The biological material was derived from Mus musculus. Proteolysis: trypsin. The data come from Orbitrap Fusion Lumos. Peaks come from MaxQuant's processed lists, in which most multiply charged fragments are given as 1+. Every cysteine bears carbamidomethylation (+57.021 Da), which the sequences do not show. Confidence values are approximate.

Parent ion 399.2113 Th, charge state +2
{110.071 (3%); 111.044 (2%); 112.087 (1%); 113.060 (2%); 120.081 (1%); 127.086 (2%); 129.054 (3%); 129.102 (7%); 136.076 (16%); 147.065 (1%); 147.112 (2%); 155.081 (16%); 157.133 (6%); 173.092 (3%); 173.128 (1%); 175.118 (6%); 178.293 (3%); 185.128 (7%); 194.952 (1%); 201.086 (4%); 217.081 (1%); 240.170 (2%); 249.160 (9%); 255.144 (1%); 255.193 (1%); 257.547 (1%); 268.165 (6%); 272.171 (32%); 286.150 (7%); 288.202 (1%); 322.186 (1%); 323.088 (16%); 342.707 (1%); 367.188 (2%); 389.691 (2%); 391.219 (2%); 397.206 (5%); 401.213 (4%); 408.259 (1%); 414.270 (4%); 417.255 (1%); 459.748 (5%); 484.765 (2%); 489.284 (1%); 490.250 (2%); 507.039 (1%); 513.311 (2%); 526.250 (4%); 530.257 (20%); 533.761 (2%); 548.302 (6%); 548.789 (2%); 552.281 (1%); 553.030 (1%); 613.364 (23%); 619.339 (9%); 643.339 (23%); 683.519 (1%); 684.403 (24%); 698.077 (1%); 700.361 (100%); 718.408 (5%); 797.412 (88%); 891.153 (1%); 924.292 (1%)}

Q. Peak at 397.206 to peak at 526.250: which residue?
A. The peaks are 129.044 apart, matching glutamate (E) with residue mass 129.043.

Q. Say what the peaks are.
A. 175.12 is y1; 272.17 is y2; 401.21 is y3; 530.26 is y4; 643.34 is y5; 700.36 is y6; 155.08 is b2; 268.17 is b3; 397.21 is b4; 526.25 is b5; 255.14 is y2-NH3; 127.09 is a2; 240.17 is a3; 797.41 is precursor; 112.09 is imm(R-NH3)

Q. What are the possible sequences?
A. PGLEEPR
How sure: 99%

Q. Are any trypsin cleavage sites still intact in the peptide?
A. None.

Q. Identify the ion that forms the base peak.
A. m/z 700.361: y6, the last 6 residues (GLEEPR), charge 1+.

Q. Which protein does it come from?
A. H-2 class I histocompatibility antigen, D-B alpha chain (H2-D1, P01899), residues 39 to 45.